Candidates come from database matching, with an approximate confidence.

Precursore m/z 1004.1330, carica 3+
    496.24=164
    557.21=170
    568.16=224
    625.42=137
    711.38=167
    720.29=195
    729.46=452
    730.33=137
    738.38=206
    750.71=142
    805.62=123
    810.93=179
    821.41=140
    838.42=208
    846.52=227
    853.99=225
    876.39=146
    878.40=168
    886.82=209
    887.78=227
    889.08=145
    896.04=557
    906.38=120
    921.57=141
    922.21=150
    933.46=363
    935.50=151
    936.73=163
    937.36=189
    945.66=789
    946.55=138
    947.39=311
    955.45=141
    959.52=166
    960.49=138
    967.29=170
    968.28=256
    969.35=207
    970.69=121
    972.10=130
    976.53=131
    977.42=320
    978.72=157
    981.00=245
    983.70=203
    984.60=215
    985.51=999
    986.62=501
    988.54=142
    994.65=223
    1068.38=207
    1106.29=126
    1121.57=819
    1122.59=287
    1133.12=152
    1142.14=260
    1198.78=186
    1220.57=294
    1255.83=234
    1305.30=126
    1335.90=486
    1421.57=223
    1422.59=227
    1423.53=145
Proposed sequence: VAAVC(+57.02)NDASVSHSSNQYVSTGM(+15.99)PTEAALK
Match probability: 90%
Formula: C124H200N36O47S2 | Theoretical neutral mass: 3009.3808 Da | Mass error: -1.2 ppm | Intensity explained: 36% | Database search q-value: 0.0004 | Measured neutral mass: 3009.377 Da | Residues whose order the peaks leave open: V1-A2, A3-V4, D7-N15, Q16-Y17, S19-T20, P23-E25, A26-K29
Peak annotations: y7-H2O at 711.38, y7 at 729.46, b15++ at 750.71, y8 at 876.39, b17++ at 896.04, y9 at 933.46, b18++ at 945.66, y27+++ at 947.39, b21++ at 1068.38, y11 at 1121.57, y11 13C at 1122.59, y23++ at 1198.78, y12 at 1220.57, y24++ at 1255.83, b25++ at 1305.30, y25++ at 1335.90

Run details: Proteins were proteolysed with trypsin. These are CID spectra. Low-resolution MS/MS; allow 0.5 m/z on fragment masses.